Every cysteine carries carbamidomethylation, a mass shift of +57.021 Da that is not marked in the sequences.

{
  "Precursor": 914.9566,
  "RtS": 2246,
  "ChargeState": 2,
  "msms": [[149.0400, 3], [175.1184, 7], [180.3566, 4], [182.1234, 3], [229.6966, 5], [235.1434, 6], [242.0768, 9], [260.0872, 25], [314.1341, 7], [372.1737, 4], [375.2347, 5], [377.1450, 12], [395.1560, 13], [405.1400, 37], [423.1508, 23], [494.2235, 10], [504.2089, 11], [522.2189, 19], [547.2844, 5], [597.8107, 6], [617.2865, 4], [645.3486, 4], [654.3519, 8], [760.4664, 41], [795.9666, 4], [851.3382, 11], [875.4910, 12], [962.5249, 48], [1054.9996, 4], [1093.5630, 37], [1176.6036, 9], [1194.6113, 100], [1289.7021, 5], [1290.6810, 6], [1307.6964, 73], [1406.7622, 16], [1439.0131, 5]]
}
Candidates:
* DGSYVITMSDGSKLTVR (0.99)
Molecular formula: C77H129N21O28S
Theoretical neutral mass: 1827.9037 Da
Precursor error: -2.7 ppm
Explained intensity: 88%
Bond coverage: 10 of 16
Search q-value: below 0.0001
Observed mass: 1827.899 Da
Order taken from the database: D1-S3, G11-L14, T15-V16
Assigned peaks: {"y1": 175.1184, "b3-H2O": 242.0768, "b3": 260.0872, "y3": 375.2347, "a4": 395.1560, "b4-H2O": 405.1400, "b4": 423.1508, "a5": 494.2235, "b5-H2O": 504.2089, "b5": 522.2189, "y10++": 547.2844, "y11++": 597.8107, "b6-H2O": 617.2865, "y12-H2O++": 645.3486, "y12++": 654.3519, "y7": 760.4664, "y8": 875.4910, "y9": 962.5249, "y10": 1093.5630, "y11-H2O": 1176.6036, "y11": 1194.6113, "y12-NH3": 1290.6810, "y12": 1307.6964, "y13": 1406.7622}

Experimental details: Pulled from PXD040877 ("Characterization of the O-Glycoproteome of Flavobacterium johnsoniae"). Sample species: Flavobacterium johnsoniae UW101. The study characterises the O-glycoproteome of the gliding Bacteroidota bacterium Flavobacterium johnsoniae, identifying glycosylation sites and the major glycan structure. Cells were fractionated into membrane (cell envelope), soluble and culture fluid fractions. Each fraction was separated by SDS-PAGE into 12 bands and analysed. Sample conditions: strain: UW101; extract: SDS-PAGE gel bands, trypsin digest. Digested with trypsin. Tandem mass spectra were obtained on Orbitrap Fusion Lumos.